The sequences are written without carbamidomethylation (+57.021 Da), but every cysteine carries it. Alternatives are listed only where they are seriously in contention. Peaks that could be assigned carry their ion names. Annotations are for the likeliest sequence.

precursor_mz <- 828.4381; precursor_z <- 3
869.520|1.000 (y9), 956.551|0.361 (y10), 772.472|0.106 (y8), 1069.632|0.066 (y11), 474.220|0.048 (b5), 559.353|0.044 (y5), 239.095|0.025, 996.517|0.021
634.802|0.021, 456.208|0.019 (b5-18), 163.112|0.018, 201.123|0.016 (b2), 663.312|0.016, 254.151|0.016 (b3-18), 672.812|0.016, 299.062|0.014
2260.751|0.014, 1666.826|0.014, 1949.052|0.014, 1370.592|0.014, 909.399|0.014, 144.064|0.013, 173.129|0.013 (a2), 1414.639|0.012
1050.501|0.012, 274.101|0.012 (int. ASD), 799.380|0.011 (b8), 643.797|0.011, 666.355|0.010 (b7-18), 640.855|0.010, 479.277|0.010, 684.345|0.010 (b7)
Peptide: VTASDPLDTLGSEGALSPGGVASLLR - probable, 90%
Mods: none
Molecular formula: C106H179N29O39
Calculated mass: 2482.2915 Da
Error: +0.4 ppm
Share of listed intensity explained: 87%
Backbone bonds with an ion: 9 of 25
Neutral mass: 2482.292 Da

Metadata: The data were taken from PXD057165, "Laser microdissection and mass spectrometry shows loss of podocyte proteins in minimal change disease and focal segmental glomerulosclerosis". Sample origin: Homo sapiens. Recorded for this sample: material: kidney glomeruli (laser-microdissected, FFPE biopsy); clinical group: minimal change disease. Digestion of the proteins employed trypsin. Instrument = Q Exactive.